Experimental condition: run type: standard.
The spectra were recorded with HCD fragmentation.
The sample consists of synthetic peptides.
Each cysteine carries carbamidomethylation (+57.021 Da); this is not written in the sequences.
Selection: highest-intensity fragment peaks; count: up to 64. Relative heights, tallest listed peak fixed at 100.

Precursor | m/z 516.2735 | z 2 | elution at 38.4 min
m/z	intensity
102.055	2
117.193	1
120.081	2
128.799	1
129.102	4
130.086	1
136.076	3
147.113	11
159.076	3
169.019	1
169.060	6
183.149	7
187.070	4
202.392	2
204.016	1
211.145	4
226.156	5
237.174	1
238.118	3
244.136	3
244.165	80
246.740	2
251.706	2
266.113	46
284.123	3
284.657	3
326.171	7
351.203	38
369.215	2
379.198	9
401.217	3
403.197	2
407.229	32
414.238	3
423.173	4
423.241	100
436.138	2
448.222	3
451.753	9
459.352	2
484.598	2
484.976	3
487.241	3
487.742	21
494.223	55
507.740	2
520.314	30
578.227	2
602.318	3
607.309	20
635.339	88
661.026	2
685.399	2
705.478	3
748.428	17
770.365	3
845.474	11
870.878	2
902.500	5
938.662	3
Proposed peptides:
1) EGPLDLYPK | 0.99
Chemical formula: C48H74N10O15
Theoretical neutral mass: 1030.5335 Da
Precursor mass error: -1.0 ppm
Cleavages seen: 8 of 8
Ions assigned: y7^2+ 423.241 | y5 635.339 | y2 244.165 | b5-H2O 494.223 | b3-H2O 266.113 | y3 407.229 | y4 520.314 | b6-H2O 607.309 | y6 748.428 | y7 845.474 | y1 147.113 | y8^2+ 451.753 | b4-H2O 379.198 | internal PLD 326.171 | internal PL-CO 183.149 | b2-H2O 169.060 | y2-H2O 226.156 | y8 902.500 | b2 187.070 | internal PL 211.145 | y1-H2O 129.102 | y7-H2O^2+ 414.238 | b7-H2O 770.365 | b3 284.123 | internal PLDLY 602.318 | a2 159.076 | imm Y 136.076 | a1 102.055 | y1-NH3 130.086